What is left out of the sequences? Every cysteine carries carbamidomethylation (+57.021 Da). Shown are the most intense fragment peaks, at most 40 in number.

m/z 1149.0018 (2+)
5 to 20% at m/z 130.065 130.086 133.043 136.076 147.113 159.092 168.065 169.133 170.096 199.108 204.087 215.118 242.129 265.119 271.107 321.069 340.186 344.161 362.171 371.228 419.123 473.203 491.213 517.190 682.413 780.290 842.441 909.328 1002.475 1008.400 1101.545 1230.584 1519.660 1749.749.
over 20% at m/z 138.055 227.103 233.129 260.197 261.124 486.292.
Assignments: y1 +K (147.113), y2 +L (260.197), y4 +PE (486.292), y6 +PV (682.413), y7 +C (842.441), y8 +C (1002.475), y9 +V (1101.545), y10 +E (1230.584), y12 +CE (1519.660), y14 +TE (1749.749), y1-NH3 (130.086), y3-H2O (371.228), int. TP (199.108), int. PE (227.103), int. PY-CO (233.129), int. PY (261.124), int. YT (265.119), int. CC (321.069), int. PEL (340.186), int. TPY-H2O (344.161), int. TPY (362.171), int. ECE (419.123), int. PYTE (491.213), int. VCCP (517.190), int. PYTECE (780.290), C(cam) immonium (133.043), Y immonium (136.076), W immonium (159.092)
Suggested sequence: WTPYTECEEVCCPVPELK
Est. probability: 0.99
Molecular formula: C100H149N23O33S3 | Precursor error: +1.7 ppm | Bonds covered: 10 of 17 | Species: Equus caballus | Measured neutral mass: 2295.989 Da

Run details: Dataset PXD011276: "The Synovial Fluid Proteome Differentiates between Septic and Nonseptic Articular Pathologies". Sample organism: Equus caballus. The study profiles the equine synovial fluid proteome to find protein markers that separate septic from non-septic joint disease, and osteoarthritis from osteochondrosis. Synovial fluid from clinically diagnosed horses and from healthy abattoir joints was compared by label-free quantitative proteomics. The runs here cover the healthy, osteoarthritis and osteochondrosis groups. Enzyme: trypsin. The data come from Q Exactive.